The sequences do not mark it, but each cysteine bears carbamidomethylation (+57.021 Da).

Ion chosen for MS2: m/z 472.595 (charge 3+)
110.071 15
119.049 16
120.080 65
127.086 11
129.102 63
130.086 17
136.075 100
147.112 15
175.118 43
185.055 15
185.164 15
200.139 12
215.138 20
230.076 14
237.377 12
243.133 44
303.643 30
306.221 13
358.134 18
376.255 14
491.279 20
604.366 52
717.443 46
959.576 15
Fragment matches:
ion	m/z
y1 +K	147.112
y3 +KT	376.255
y4 +D	491.279
y5 +L	604.366
y6 +I	717.443
y8 +LE	959.576
b2 +DN	230.076
b3 +Q	358.134
y1-H2O	129.102
y1-NH3	130.086
What it could be:
1) DNQVLEILDKTK [0.99]
Modified residues: none
Chemical formula: C61H106N16O22
Calculated monoisotopic mass: 1414.7668 Da
Matched intensity: 40%
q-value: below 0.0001
Species: Streptococcus mutans
Neutral mass: 1414.763 Da

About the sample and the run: The sample comes from Streptococcus mutans serotype C. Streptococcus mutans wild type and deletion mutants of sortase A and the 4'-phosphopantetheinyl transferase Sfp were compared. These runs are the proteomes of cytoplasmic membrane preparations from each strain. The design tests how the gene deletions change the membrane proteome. Conditions of this sample: material: cytoplasmic membrane; medium: Terleckyj defined medium; genotype: srtA deletion. The proteins underwent trypsin digestion. Mass spectrometer: Q Exactive HF.